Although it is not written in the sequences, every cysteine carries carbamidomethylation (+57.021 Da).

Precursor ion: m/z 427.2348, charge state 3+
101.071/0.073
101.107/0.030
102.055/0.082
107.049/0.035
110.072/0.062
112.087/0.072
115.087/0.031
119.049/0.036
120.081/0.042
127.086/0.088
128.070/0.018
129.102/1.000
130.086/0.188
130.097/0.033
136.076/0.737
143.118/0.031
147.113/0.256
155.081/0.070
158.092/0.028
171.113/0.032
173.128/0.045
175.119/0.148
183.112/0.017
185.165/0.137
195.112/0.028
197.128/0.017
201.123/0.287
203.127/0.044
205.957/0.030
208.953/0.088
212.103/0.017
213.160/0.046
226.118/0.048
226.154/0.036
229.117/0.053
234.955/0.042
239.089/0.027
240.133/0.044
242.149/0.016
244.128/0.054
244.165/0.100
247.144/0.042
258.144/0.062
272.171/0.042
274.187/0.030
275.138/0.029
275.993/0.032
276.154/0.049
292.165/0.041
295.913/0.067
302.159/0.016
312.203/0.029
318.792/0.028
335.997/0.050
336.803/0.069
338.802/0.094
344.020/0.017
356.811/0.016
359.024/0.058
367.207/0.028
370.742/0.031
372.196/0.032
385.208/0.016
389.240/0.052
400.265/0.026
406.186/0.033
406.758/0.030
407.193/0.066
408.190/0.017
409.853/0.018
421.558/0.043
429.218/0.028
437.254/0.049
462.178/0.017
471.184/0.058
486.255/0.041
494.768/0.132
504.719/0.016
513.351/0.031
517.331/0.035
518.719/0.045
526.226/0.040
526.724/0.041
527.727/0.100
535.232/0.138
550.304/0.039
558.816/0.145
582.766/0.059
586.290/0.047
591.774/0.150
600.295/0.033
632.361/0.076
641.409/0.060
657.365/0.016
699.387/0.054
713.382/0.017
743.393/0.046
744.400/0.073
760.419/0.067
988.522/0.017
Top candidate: YKDIQDKLEK
Estimated confidence: 99%
Other contenders: n/a
Modifications: none; Elemental formula: C57H94N14O19; Mass error: +0.5 ppm; Cleavages seen: 9 of 9; From protein: Structural maintenance of chromosomes protein 6 (SMC6, Q96SB8); Location: 325-334; Organism: Homo sapiens; Observed mass: 1278.683 Da
Fragment ions: Imm-Q = 101.071, Imm-K = 101.107, Imm-E = 102.055, y1-H2O = 129.102, y1-NH3 = 130.086, Imm-Y = 136.076, y1 = 147.113, y2-H2O = 258.144, b2-NH3 = 275.138, y2 = 276.154, b2 = 292.165, y6-NH3^2 = 372.196, y3 = 389.240, b3 = 407.193, precursor-NH3^3 = 421.558, y7^2 = 437.254, y8-NH3^2 = 486.255, y8^2 = 494.768, y4 = 517.331, y9-NH3^2 = 550.304, y9^2 = 558.816, y5 = 632.361, y6-NH3 = 743.393, y6 = 760.419, y8 = 988.522

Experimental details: The sample originates from Homo sapiens. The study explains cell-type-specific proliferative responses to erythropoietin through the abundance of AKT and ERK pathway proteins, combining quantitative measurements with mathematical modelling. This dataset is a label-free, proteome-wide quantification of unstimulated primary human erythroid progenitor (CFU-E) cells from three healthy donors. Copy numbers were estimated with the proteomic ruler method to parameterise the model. Experimental condition: strain: primary erythroid progenitor (CFU-E) cells; material: whole cell lysate; clinical group: healthy donor; treatment: unstimulated, growth factor deprived; method: label-free LC-MS/MS, Q Exactive. The sample was digested using trypsin. The data were collected using HCD fragmentation.